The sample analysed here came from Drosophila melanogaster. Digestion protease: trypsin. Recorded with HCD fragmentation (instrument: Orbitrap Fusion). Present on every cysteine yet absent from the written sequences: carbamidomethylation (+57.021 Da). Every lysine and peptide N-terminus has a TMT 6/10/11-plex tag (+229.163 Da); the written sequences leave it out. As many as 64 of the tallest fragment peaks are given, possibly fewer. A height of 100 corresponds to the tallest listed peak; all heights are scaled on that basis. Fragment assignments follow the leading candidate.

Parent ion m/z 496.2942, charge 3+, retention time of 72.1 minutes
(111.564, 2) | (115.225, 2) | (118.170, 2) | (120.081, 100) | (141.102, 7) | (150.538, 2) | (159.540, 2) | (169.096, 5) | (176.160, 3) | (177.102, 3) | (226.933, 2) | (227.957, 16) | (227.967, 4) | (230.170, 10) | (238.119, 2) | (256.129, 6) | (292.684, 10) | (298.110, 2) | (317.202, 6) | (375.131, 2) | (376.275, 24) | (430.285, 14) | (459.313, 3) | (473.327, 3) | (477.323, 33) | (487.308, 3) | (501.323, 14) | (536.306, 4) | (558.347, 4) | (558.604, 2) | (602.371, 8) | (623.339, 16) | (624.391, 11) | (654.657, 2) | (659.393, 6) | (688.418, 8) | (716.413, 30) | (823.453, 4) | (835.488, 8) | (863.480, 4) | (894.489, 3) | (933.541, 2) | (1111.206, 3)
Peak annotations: imm F = 120.08 | y2 = 477.32 | b6 = 716.41 | y1 = 376.28 | b3 = 501.32 | b2 = 430.29 | y3 = 624.39 | tag ion = 230.17 | b4 = 602.37 | a6 = 688.42 | a7 = 835.49 | b5 = 659.39 | b1 = 317.20 | b7 = 863.48 | y2-H2O = 459.31 | a3 = 473.33
Proposed sequence: SLATGGFFTK
Confidence: 0.99
Modified residues: only the fixed ones
Chemical formula: C64[13C]8H113N13[15N]2O18
Intensity explained: 70%
Observed mass: 1485.861 Da
Stretches of unproven order: none